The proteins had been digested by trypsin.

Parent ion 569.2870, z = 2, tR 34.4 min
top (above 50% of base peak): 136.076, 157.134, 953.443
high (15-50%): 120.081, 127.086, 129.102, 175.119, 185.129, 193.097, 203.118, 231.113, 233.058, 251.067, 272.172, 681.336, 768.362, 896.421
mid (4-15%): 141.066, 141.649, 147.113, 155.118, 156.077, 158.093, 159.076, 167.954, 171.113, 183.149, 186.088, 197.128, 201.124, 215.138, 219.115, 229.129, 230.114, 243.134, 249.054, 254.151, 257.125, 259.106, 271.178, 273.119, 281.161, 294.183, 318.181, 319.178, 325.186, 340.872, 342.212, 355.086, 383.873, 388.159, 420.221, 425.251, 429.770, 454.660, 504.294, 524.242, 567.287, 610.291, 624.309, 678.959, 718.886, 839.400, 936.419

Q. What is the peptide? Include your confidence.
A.
1. ALGGASGGFTSGR	99%

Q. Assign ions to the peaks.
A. 157.134: a2 | 953.443: y11 | 768.362: y8 | 175.119: y1 | 681.336: y7 | 185.129: b2 | 896.421: y10 | 120.081: Imm-F | 186.088: internal GGA | 624.309: y6 | 839.400: y9 | 420.221: y4 | 159.076: internal AS | 158.093: y1-NH3 | 141.066: internal AS-H2O | 273.119: internal GGAS | 936.419: y11-NH3 | 281.161: b4-H2O | 171.113: internal LG | 567.287: y5

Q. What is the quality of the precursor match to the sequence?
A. The calculated m/z is 569.2860, so the error is +1.8 ppm.